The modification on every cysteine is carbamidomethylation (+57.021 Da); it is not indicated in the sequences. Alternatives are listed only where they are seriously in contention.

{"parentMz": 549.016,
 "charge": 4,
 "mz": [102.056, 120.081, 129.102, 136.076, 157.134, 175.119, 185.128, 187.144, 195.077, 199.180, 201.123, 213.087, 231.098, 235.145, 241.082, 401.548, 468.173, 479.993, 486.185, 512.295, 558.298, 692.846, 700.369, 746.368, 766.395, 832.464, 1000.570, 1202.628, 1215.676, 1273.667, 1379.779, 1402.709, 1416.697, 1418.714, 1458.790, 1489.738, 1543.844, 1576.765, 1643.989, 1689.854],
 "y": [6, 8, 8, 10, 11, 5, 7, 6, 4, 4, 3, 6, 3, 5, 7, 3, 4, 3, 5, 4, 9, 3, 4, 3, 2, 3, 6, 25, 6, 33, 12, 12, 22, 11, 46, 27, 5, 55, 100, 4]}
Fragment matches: 175.119 y1 +R, 512.295 y4 +HLS, 1000.570 y8, 558.298 y9++ +D, 1202.628 y10 +S, 401.548 y10+++, 1273.667 y11 +A, 1402.709 y12 +E, 1489.738 y13 +S, 1576.765 y14 +S, 1689.854 y15 +L, 692.846 y12-H2O++, 241.082 b2-H2O, 486.185 b5-H2O, 102.056 a1, 231.098 a2, 201.123 internal LS, 120.081 F immonium
Match: EESGTLSSEASDFNKVHLSR
Est. probability: 99%
Close rivals: none
PTMs: none
Formula: C91H145N27O36
Calculated mass: 2192.0346 Da
Cleavages seen: 10 of 19
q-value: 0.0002
Protein's organism: Homo sapiens
Observed mass: 2192.035 Da

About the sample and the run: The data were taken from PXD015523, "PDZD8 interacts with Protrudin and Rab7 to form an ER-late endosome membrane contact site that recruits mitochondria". The biological material was derived from Homo sapiens. DSP-crosslinked HCT116 lysates; antibody pull-down on protein G magnetic beads, on-column trypsin digestion, C18 StageTips; 50 cm PepMap column, 140 min gradient, Q Exactive Plus, data-dependent top-10 HCD; MaxQuant/Andromeda peak lists. The peptides come from proteins digested with trypsin. Spectrometer: Q Exactive Plus. Fragments with a clear isotope pattern were recalculated as singly charged ions.